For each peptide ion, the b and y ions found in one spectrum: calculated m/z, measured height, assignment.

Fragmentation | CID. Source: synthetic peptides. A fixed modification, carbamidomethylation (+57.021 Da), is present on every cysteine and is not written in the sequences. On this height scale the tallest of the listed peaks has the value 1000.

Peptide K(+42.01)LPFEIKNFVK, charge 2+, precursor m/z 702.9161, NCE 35
(284.197, 100) <b2+>
(507.293, 60) <y4+>
(512.795, 10) <y8++>
(528.318, 10) <b4+>
(561.321, 760) <y9++>
(580.329, 10) <b9++>
(617.863, 30) <y10++>
(629.863, 10) <b10++>
(635.388, 50) <y5+>
(657.361, 30) <b5+>
(748.472, 60) <y6+>
(770.445, 60) <b6+>
(877.514, 70) <y7+>
(898.540, 10) <b7+>
(1024.583, 30) <y8+>
(1121.635, 1000) <y9+>
(1159.651, 30) <b9+>
(1258.719, 70) <b10+>

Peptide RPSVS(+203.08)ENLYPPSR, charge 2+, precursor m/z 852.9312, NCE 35
(254.161, 10) <b2+>
(262.151, 20) <y2+>
(341.193, 20) <b3+>
(366.706, 20) <y6++>
(430.211, 10) <b6++>
(440.262, 40) <b4+>
(456.257, 320) <y4+>
(487.233, 20) <b7++>
(543.775, 50) <b8++>
(619.320, 130) <y5+>
(673.833, 30) <b10++>
(682.838, 20) <y10++>
(722.359, 370) <b11++>
(726.354, 20) <y11++>
(730.373, 40) <b5+>
(732.404, 120) <y6+>
(765.875, 30) <b12++>
(774.881, 30) <y12++>
(846.447, 210) <y7+>
(859.416, 60) <b6+>
(973.458, 70) <b7+>
(975.489, 40) <y8+>
(1086.543, 140) <b8+>
(1249.606, 1000) <b9+>
(1346.659, 50) <b10+>
(1443.711, 20) <b11+>
(1451.701, 90) <y11+>
(1530.743, 110) <b12+>
(1548.754, 340) <y12+>

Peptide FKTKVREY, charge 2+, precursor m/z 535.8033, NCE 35
(182.081, 20) <y1+>
(276.171, 270) <b2+>
(377.218, 50) <b3+>
(380.745, 20) <b6++>
(398.222, 50) <y6++>
(445.266, 200) <b7++>
(462.269, 190) <y7++>
(467.225, 90) <y3+>
(505.313, 50) <b4+>
(566.293, 180) <y4+>
(604.382, 40) <b5+>
(694.388, 300) <y5+>
(760.483, 30) <b6+>
(795.436, 1000) <y6+>
(889.525, 10) <b7+>

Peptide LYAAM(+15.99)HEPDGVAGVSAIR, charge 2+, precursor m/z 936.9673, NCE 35
(446.272, 50) <y4+>
(566.264, 10) <b5+>
(602.362, 60) <y6+>
(654.339, 50) <y13++>
(673.399, 100) <y7+>
(703.323, 90) <b6+>
(727.856, 50) <y14++>
(763.375, 70) <y15++>
(772.468, 10) <y8+>
(798.894, 130) <y16++>
(829.489, 420) <y9+>
(832.366, 420) <b7+>
(880.425, 30) <y17++>
(944.516, 20) <y10+>
(1041.569, 1000) <y11+>
(1044.446, 190) <b9+>
(1170.611, 230) <y12+>
(1200.535, 50) <b11+>
(1271.573, 40) <b12+>
(1307.670, 220) <y13+>
(1328.594, 10) <b13+>
(1427.662, 60) <b14+>
(1454.706, 20) <y14+>
(1698.816, 40) <b17+>

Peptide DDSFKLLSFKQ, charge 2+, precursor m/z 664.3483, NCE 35
(231.061, 80) <b2+>
(275.171, 180) <y2+>
(318.093, 90) <b3+>
(422.240, 130) <y3+>
(432.271, 50) <y7++>
(465.162, 70) <b4+>
(505.805, 80) <y8++>
(509.272, 560) <y4+>
(549.321, 1000) <y9++>
(591.314, 70) <b10++>
(593.257, 80) <b5+>
(606.835, 740) <y10++>
(622.356, 340) <y5+>
(706.341, 310) <b6+>
(735.440, 440) <y6+>
(819.425, 770) <b7+>
(863.535, 280) <y7+>
(906.457, 280) <b8+>
(1010.603, 70) <y8+>
(1053.525, 600) <b9+>
(1097.635, 40) <y9+>
(1181.620, 680) <b10+>

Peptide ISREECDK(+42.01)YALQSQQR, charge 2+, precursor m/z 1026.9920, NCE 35
(357.224, 20) <b3+>
(431.236, 20) <y3+>
(486.267, 30) <b4+>
(518.268, 70) <y4+>
(612.272, 10) <b9++>
(615.310, 90) <b5+>
(646.327, 80) <y5+>
(759.411, 100) <y6+>
(775.340, 10) <b6+>
(830.448, 110) <y7+>
(890.367, 1000) <b7+>
(926.934, 50) <y14++>
(970.450, 40) <y15++>
(993.511, 100) <y8+>
(1060.473, 40) <b8+>
(1163.617, 940) <y9+>
(1223.536, 60) <b9+>
(1278.644, 60) <y10+>
(1294.573, 70) <b10+>
(1407.657, 70) <b11+>
(1438.674, 110) <y11+>
(1535.716, 70) <b12+>
(1567.717, 30) <y12+>
(1622.748, 10) <b13+>
(1696.760, 40) <y13+>
(1750.807, 10) <b14+>
(1878.865, 40) <b15+>

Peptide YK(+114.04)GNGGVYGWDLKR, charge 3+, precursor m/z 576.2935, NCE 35
(175.119, 30) <y1+>
(303.214, 30) <y2+>
(346.162, 10) <b6++>
(359.206, 80) <y5++>
(387.716, 180) <y6++>
(406.208, 120) <b2+>
(416.298, 140) <y3+>
(463.230, 70) <b3+>
(469.248, 420) <y7++>
(505.738, 20) <b9++>
(518.782, 60) <y8++>
(531.325, 260) <y4+>
(547.293, 80) <y9++>
(598.778, 10) <b10++>
(632.825, 40) <y11++>
(634.294, 20) <b5+>
(656.291, 40) <b11++>
(661.336, 1000) <y12++>
(691.316, 140) <b6+>
(717.404, 180) <y5+>
(774.426, 460) <y6+>
(776.881, 40) <b13++>
(782.405, 160) <y13++>
(790.384, 360) <b7+>
(937.489, 210) <y7+>
(953.448, 40) <b8+>
(1010.469, 40) <b9+>

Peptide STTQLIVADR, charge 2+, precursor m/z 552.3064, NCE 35
(175.119, 100) <y1+>
(189.087, 33) <b2+>
(290.146, 200) <y2+>
(343.713, 67) <y6++>
(361.183, 433) <y3+>
(418.193, 100) <b4+>
(458.267, 667) <y8++>
(460.251, 1000) <y4+>
(508.790, 67) <y9++>
(531.277, 467) <b5+>
(573.336, 900) <y5+>
(644.361, 400) <b6+>
(686.420, 433) <y6+>
(743.430, 300) <b7+>
(814.467, 300) <b8+>
(915.526, 233) <y8+>
(929.494, 100) <b9+>